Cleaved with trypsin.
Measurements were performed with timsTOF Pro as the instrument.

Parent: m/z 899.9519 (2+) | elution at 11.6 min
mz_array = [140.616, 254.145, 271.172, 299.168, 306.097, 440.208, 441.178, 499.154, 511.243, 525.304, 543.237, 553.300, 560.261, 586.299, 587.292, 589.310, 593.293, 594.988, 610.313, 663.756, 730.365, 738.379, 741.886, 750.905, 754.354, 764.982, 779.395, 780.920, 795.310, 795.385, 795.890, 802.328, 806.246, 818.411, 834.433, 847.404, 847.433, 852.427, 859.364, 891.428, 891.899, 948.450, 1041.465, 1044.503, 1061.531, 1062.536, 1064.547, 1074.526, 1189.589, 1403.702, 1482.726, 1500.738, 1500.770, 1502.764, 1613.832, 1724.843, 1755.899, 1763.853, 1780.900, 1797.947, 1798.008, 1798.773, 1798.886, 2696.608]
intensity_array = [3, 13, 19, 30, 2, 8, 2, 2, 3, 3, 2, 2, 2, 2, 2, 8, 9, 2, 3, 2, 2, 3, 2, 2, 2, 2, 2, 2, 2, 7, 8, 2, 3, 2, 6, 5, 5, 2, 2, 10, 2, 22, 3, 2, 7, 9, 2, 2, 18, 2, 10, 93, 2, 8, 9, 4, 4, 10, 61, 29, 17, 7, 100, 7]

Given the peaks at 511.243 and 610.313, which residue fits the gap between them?
The gap amounts to 99.070; the matching residue is valine (V) at residue mass 99.068.

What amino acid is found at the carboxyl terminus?
Lysine, symbol K.

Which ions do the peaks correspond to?
y5	589.310
y7	847.404
y8	948.450
y9	1061.531
y10	1189.589
y12	1403.702
y13	1500.738
y14	1613.832
b2	299.168
b4	511.243
b5	610.313
b6	738.379
y9-NH3	1044.503
y10-H2O^2	586.299
y13-H2O	1482.726
b5-NH3	593.293
b7-NH3	834.433
b9-NH3	1064.547
a2	271.172
prec-NH3^2	891.428
internal PDVQL	553.300
y9 M+1	1062.536

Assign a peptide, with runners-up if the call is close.
(cam)-QLPDVQLTEEEEAIK
Posterior probability: 90%
Other contenders: none close

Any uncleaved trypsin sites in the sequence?
Zero missed sites.

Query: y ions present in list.
y5, y7, y8, y9, y10, y12, y13 and y14.

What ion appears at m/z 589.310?
The ion at m/z 589.310 is y5, corresponding to the last 5 residues (EEAIK), charge 1+.

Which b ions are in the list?
b2, b4, b5 and b6.